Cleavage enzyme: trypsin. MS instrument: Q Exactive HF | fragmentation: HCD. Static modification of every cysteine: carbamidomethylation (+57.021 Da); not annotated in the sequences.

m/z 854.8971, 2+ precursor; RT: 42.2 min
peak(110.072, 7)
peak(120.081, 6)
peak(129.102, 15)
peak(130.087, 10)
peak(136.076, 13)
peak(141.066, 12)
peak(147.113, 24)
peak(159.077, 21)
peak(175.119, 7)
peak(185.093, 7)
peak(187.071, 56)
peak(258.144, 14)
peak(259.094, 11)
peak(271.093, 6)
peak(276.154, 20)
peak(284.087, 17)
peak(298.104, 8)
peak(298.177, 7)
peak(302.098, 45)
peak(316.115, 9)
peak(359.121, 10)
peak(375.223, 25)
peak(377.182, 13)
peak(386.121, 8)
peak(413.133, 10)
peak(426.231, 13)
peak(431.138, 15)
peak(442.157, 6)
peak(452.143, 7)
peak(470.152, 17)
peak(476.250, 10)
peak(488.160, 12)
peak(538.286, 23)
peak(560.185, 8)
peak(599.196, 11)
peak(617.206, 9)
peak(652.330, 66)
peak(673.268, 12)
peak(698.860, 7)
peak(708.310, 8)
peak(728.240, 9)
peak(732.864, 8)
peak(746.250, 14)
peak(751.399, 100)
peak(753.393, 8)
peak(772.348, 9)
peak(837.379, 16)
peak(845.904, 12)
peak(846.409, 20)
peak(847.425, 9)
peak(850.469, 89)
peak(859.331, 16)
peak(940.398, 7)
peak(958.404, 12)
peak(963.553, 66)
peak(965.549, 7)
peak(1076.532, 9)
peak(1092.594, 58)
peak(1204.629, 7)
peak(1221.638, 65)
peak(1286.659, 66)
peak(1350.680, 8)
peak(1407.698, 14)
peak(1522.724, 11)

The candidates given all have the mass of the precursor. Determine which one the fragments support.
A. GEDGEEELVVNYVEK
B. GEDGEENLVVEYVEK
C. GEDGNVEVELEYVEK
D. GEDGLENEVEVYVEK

Answer: A
Matched ions (b and y): 21 for A, 14 for B, 10 for C and 10 for D.

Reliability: 0.99
Explained peaks:
ion	m/z
y1+	147.113
y2+	276.154
y3+	375.223
y4+	538.286
y5+	652.330
y6+	751.399
y7+	850.469
y8+	963.553
y9+	1092.594
y10+	1221.638
y11+	1350.680
y12+	1407.698
y13+	1522.724
b2+	187.071
b3+	302.098
b4+	359.121
b5+	488.160
b6+	617.206
b7+	746.250
b8+	859.331
b9+	958.404
y1-H2O+	129.102
y1-NH3+	130.087
y2-H2O+	258.144
b3-H2O+	284.087
b5-H2O+	470.152
b6-H2O+	599.196
b7-H2O+	728.240
b9-H2O+	940.398
a2+	159.077
precursor-H2O++	845.904
int. EE	259.094
int. GEE-H2O	298.104
int. GEE	316.115
int. VNY	377.182
int. EDGE	431.138
int. VVNY	476.250
immonium Y	136.076
precursor-H2O++ isotope	846.409